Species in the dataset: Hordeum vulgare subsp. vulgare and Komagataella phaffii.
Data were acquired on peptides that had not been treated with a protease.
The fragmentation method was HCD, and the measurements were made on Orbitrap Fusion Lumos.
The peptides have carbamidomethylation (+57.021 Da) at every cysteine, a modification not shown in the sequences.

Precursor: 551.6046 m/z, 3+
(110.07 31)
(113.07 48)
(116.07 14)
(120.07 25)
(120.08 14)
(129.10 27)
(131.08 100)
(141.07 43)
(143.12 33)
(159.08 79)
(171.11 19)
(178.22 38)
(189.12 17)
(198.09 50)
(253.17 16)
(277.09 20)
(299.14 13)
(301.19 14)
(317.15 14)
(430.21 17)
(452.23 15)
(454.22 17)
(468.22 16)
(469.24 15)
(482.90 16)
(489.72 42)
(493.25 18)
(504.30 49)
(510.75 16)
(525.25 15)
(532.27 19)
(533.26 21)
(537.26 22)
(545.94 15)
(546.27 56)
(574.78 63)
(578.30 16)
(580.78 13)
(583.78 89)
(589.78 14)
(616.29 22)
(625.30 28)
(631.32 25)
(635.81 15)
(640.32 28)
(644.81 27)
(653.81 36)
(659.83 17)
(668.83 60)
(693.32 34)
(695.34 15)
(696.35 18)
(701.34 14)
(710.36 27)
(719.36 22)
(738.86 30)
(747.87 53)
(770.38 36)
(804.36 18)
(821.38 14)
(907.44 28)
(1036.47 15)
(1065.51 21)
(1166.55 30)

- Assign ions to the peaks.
  189.12 → y2 +LG
770.38 → y9
907.44 → y10 +H
454.22 → y10++
1065.51 → y12 +GT
533.26 → y12++
1166.55 → y13 +T
583.78 → y13++
640.32 → y14++ +I
668.83 → y15++ +G
719.36 → y16++ +T
747.87 → y17++ +G
159.08 → b2 +GT
317.15 → b4 +GT
171.11 → y2-H2O
695.34 → y8-H2O
574.78 → y13-H2O++
631.32 → y14-H2O++
659.83 → y15-H2O++
710.36 → y16-H2O++
738.86 → y17-H2O++
141.07 → b2-H2O
198.09 → b3-H2O
299.14 → b4-H2O
469.24 → b6-H2O
131.08 → a2
110.07 → Imm-H

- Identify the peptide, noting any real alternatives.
  GTGTGITGTHGTGHTAGLG (98%)